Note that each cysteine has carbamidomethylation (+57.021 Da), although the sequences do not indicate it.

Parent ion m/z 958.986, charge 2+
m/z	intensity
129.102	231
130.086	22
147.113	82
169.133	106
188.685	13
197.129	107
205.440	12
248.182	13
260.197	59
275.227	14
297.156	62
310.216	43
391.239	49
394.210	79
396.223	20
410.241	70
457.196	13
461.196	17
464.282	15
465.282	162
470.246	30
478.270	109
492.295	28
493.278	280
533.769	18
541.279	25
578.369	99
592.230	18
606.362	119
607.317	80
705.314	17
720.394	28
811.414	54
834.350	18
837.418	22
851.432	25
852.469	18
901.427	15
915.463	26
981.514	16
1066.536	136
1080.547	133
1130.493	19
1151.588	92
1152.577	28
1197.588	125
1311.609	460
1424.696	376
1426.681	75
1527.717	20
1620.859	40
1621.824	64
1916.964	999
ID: [Gln->pyro-Glu]-QGKPVICATQMLESMIK [high, 99%]
Molecular formula: C82H141N21O25S3; Share of listed intensity explained: 86%; Backbone bonds with an ion: 13 of 16; Taxon: Trichoplusia ni; Order taken from the database: Q1-K3, T9-Q10
Explained peaks: 129.102 [y1-18], 130.086 [y1-17], 147.113 [y1], 169.133 [int PV-28], 197.129 [int PV], 260.197 [y2], 297.156 [b3], 391.239 [y3], 394.210 [b4], 465.282 [a5], 470.246 [int PVIC], 478.270 [y4], 493.278 [b5], 533.769 [b10(2+)], 541.279 [int PVICA], 578.369 [a6], 606.362 [b6], 607.317 [y5], 720.394 [y6], 837.418 [b8], 851.432 [y7], 1066.536 [b10], 1080.547 [y9], 1151.588 [y10], 1197.588 [b11], 1311.609 [y11], 1424.696 [y12], 1916.964 [p]

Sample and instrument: The study covers Spodoptera frugiperda and Trichoplusia ni. Experimental condition: strain: High Five; material: cells; extract: tryptic peptides, high pH reversed-phase prefractionated; method: MaxQuant Andromeda peak list, HCD FTMS. The peptides result from digestion with trypsin. Where isotope peaks gave a fragment's charge, it was converted to its singly charged m/z.